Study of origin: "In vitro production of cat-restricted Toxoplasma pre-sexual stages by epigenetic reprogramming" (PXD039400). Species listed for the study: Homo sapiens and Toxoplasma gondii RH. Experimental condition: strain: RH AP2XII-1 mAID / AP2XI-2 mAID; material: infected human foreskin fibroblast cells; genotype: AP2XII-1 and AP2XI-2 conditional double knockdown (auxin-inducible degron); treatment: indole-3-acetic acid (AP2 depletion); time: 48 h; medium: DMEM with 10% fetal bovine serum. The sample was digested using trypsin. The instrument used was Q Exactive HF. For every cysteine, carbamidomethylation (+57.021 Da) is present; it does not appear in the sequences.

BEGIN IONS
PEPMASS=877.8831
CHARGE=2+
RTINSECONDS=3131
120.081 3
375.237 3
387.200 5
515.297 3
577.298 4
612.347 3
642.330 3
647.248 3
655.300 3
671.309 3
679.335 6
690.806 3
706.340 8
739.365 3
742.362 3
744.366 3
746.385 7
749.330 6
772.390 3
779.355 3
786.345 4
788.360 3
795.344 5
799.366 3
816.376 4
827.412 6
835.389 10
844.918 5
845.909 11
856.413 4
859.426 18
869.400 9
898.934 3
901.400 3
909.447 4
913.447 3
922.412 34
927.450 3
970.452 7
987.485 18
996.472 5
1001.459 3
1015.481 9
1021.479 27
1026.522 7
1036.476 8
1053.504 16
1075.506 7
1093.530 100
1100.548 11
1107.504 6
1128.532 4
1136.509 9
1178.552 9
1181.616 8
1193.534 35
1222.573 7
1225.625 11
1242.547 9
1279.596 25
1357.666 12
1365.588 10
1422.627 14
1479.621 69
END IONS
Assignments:
  120.081 imm. F
  375.237 y3
  577.298 y5
  706.340 y6
  795.344 y16-H2O++
  835.389 y7
  922.412 y8
  1021.479 y9
  1136.509 y10
  1193.534 y11
  1365.588 y13
  1479.621 y15
Peptide: FQGGGDGDVSEESDSLR
Match confidence: high
Runners-up: nothing close
Modified residues: none
Calculated monoisotopic mass: 1753.7391 Da
Mass error: +7.1 ppm
Share of listed intensity explained: 33%
Cleavages seen: 10 of 16
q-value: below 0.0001
Organism: Toxoplasma gondii
Precursor neutral mass: 1753.752 Da